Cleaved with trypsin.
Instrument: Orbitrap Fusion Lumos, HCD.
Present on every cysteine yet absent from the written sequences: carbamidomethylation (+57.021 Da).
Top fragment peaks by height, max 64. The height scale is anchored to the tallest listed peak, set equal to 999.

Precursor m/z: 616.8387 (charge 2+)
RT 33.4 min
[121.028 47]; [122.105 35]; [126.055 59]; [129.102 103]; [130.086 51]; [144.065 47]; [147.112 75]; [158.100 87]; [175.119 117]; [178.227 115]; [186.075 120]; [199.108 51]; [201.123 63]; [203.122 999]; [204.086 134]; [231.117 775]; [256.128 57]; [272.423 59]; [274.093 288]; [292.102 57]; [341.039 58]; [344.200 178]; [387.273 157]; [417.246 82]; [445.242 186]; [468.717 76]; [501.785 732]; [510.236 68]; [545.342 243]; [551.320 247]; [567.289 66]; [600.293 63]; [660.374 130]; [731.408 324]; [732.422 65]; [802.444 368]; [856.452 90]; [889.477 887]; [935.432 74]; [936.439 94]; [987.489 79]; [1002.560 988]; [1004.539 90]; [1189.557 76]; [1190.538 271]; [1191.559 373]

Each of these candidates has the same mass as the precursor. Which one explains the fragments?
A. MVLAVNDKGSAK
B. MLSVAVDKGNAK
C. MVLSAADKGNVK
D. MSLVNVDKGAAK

C
Matching b and y ions: 8 for A, 4 for B, 14 for C and 3 for D.

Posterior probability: 99%
Interpreted peaks:
- a2, 203.122
- y10, 1002.560
- y9, 889.477
- b2, 231.117
- y10(2+), 501.785
- y8, 802.444
- y7, 731.408
- y11(2+), 551.320
- y5, 545.342
- y9(2+), 445.242
- b3, 344.200
- y6, 660.374
- y1-H2O, 129.102
- y4, 417.246
- b10, 987.489
- y1, 147.112
- int(LS), 201.123
- y1-NH3, 130.086